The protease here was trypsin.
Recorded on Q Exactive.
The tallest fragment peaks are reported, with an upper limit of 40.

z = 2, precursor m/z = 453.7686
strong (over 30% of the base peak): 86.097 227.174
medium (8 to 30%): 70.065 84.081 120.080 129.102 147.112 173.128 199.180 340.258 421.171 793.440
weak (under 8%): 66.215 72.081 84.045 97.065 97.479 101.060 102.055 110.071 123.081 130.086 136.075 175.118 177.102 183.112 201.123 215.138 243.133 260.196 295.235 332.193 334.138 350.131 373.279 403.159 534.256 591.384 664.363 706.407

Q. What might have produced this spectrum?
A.
1. LSDFAIIK, probability 99%

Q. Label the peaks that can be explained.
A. y(1) at 147.11; y(2) at 260.20; y(3) at 373.28; y(5) at 591.38; y(6) at 706.41; y(7) at 793.44; b(2) at 201.12; b(5) at 534.26; y(1)-H2O at 129.10; y(1)-NH3 at 130.09; b(2)-H2O at 183.11; a(2) at 173.13; II-CO internal at 199.18; II internal at 227.17; FAI internal at 332.19; DFA internal at 334.14; SDF internal at 350.13; SDFA internal at 421.17; imm(K-NH3) at 84.08; imm(L/I) at 86.10; imm(F) at 120.08

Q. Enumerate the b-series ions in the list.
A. b2 and b5.